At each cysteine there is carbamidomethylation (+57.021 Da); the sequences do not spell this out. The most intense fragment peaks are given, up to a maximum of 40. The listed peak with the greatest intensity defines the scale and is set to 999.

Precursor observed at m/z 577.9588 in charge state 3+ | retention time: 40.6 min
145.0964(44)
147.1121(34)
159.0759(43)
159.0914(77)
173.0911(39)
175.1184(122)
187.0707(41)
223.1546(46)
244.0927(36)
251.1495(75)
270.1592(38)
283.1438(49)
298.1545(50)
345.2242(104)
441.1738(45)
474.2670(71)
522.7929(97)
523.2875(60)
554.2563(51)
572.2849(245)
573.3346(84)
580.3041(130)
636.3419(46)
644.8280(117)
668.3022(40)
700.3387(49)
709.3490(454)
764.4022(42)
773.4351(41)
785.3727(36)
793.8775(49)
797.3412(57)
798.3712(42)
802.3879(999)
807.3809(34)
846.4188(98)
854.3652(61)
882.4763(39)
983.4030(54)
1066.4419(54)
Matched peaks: 175.1184 y1; 345.2242 y3; 474.2670 y4; 573.3346 y5; 522.7929 y9²⁺; 580.3041 y10²⁺; 644.8280 y11²⁺; 709.3490 y12²⁺; 802.3879 y13²⁺; 700.3387 y12-H2O²⁺; 793.8775 y13-NH3²⁺; 298.1545 b2-NH3; 572.2849 precursor-NH3³⁺; 159.0759 internal EG-CO; 187.0707 internal EG; 159.0914 imm(W)
Best candidate: KWEEDRDTVVEGLR - 99%
Modified residues: none
Theoretical neutral mass: 1730.8588 Da
Share of listed intensity explained: 70%
Cleavages seen: 9 of 13
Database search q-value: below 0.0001
Source protein: 1-acyl-sn-glycerol-3-phosphate acyltransferase gamma (AGPAT3, Q9NRZ7)
Order not shown by the fragments: R6-V9, G12-L13

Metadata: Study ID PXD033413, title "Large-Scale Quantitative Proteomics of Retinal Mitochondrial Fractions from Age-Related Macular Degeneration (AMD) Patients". The sample analysed here came from Homo sapiens. Recorded for this sample: material: retinal pigment epithelium, organelle-enriched fraction; clinical group: no AMD (Minnesota Grading System stage 1). Cleaved with trypsin. Analysis was carried out on Orbitrap Fusion Lumos.